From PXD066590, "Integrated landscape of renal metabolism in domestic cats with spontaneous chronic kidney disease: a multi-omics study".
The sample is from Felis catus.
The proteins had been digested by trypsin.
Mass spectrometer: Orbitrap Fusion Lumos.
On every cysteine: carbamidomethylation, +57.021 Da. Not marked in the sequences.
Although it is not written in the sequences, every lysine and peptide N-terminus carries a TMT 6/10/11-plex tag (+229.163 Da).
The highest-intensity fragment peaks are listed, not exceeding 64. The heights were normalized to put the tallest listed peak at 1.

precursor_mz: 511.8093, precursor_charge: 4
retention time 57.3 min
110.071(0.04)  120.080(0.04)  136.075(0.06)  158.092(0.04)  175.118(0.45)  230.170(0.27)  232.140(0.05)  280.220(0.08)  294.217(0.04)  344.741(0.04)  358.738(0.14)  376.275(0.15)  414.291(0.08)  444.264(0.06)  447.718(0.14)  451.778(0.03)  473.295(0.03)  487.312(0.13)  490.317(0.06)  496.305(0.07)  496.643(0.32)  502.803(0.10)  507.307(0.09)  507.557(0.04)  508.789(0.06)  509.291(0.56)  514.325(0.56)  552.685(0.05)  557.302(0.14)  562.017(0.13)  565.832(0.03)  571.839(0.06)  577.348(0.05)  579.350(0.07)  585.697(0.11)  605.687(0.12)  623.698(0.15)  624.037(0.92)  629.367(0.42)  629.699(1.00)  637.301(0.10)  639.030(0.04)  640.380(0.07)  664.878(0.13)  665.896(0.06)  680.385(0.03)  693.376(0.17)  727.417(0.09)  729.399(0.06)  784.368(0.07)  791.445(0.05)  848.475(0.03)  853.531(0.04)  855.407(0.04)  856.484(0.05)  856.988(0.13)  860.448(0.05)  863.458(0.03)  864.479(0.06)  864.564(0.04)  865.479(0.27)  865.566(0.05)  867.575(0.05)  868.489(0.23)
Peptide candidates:
  KEWDLKPVADR, probability 0.99
Formula: C85[13C]12H157N20[15N]3O24; Theoretical neutral mass: 2043.2085 Da; Share of listed intensity explained: 46%; Bonds covered: 9 of 10; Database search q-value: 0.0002; Source protein: Multifunctional fusion protein (ALDH4A1, A0ABI7YPM2); Location: 114-124; Organism: Felis catus
Peaks accounted for:
ion	m/z
y1-NH3	158.092
y1	175.118
tag ion	230.170
b1++	294.217
b2++	358.738
b3++	451.778
b6+++	496.643
precursor-H2O++++	507.307
precursor-NH3++++	507.557
b4++	509.291
y7++	514.325
y5	557.302
b8+++	562.017
b5++	565.832
y8++	571.839
b9+++	585.697
b10+++	624.037
y9++	664.878
y10++	729.399